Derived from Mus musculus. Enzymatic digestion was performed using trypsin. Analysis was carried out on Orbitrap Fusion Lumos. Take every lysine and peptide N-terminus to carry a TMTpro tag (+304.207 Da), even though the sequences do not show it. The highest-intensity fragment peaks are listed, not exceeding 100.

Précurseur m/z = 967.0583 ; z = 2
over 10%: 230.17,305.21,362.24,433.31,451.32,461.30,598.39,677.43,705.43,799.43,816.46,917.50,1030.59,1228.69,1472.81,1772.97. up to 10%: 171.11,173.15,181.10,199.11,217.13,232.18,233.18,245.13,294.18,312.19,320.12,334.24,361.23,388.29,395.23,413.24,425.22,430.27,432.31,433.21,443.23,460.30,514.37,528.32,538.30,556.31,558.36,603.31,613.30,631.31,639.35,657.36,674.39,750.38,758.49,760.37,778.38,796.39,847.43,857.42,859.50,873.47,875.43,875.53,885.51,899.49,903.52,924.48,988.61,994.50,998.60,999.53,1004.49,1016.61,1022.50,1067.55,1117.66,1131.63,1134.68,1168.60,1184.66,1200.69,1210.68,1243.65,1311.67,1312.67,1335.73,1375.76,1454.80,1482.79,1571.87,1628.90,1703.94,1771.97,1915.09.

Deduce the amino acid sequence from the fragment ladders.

Precursor (2+) at m/z 967.0583: neutral mass 1932.102 Da.

y ladder, read from the C-terminal end, beginning with water plus a proton (19.018):
y1 451.32: +432.30 = K(+304.21)
y2 598.39: +147.07 = F
y? 816.46: +218.07 = possibly A + M(+15.99), or M + S (order not shown)
y? 917.50: +101.04 = T
y? 1030.59: +113.09 = L/I
y? 1131.63: +101.04 = T
y? 1228.69: +97.06 = P
y? 1375.76: +147.07 = F
y? 1472.81: +97.05 = P
y? 1571.87: +99.06 = V
Mass difference, last y ion to MH+: 361.24 = G with the terminal +304.21

From the N-terminus, the b series, with one proton (1.007) as its origin:
b1 362.24: +361.23 = G with the terminal +304.21
b2 461.30: +99.06 = V
b3 558.36: +97.06 = P
b4 705.43: +147.07 = F
b6 903.52: +198.09 = possibly P + T (order not shown)
b7 1016.61: +113.09 = L/I
b8 1117.66: +101.05 = T
b? 1335.73: +218.07 = possibly A + M(+15.99), or M + S (order not shown)
b? 1482.79: +147.06 = F
Gap from the last b ion to MH+ - H2O: 432.31 = K(+304.21)

What the steps support is GVPFPTLT<218.07>FK; they leave the rest open. I and L are not distinguished.

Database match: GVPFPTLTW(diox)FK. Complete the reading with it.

- W(diox): calculated 218.069, observed 218.07
Calculated mass 1932.101 Da; observed 1932.102 Da.

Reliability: fairly high
Marked peaks: PT-CO internal at 171.11; PT-H2O internal at 181.10; PT internal at 199.11; PF-CO internal at 217.13; PF internal at 245.13; PTL-H2O internal at 294.18; intact tag at 305.21; PTL internal at 312.19; TW(diox) internal at 320.12; a1 at 334.24; b1 at 362.24; PTLT internal at 413.24; LTW(diox) internal at 433.21; a2 at 433.31; PFPT internal at 443.23; y1 at 451.32; b2 at 461.30; PFPTL internal at 556.31; b3 at 558.36; y2 at 598.39; PTLTW(diox) internal at 631.31; PFPTLT internal at 657.36; a4 at 677.43; b4 at 705.43; PTLTW(diox)F internal at 778.38; y3-NH3 at 799.43; y3 at 816.46; a6 at 875.53; b6-H2O at 885.51; y4-H2O at 899.49; b6 at 903.52; y4 at 917.50; a7 at 988.61; b7-H2O at 998.60; b7 at 1016.61; y5 at 1030.59; b8 at 1117.66; y6 at 1131.63; y7-H2O at 1210.68; y7 at 1228.69; b9 at 1335.73; y8 at 1375.76; y9-H2O at 1454.80; y9 at 1472.81; b10 at 1482.79; y10 at 1571.87